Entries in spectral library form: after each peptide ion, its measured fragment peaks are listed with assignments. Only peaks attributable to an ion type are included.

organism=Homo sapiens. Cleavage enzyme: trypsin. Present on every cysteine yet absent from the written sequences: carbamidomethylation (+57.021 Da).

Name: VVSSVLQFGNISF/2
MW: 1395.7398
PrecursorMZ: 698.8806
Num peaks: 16
253.115 81 y2
372.188 27 GNIS internal
373.209 60 b4
387.220 56 SSVL internal
454.261 100 b5-H2O
472.276 65 b5
519.253 42 y5-H2O
557.363 24 a6
567.340 22 b6-H2O
585.358 85 b6
684.339 97 y6
713.418 52 b7
860.481 59 b8
925.479 24 y8
1031.554 23 b10
1144.629 31 b11
Certainty: high

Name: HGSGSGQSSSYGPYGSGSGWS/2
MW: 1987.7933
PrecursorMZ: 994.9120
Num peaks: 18
292.129 19 y2
436.180 25 y4
493.205 35 y5
546.724 13 b12 2+
580.231 26 y6
611.252 69 b7
637.256 83 y7
785.315 14 b9
854.340 14 b10-H2O
872.350 51 b10
897.382 42 y9
933.872 17 b20-NH3 2+
954.396 100 y10
986.402 17 precursor-NH3 2+
986.906 31 precursor-NH3 2+ 13C
1035.414 79 b11
1092.441 40 b12
1352.552 50 b14
Certainty: high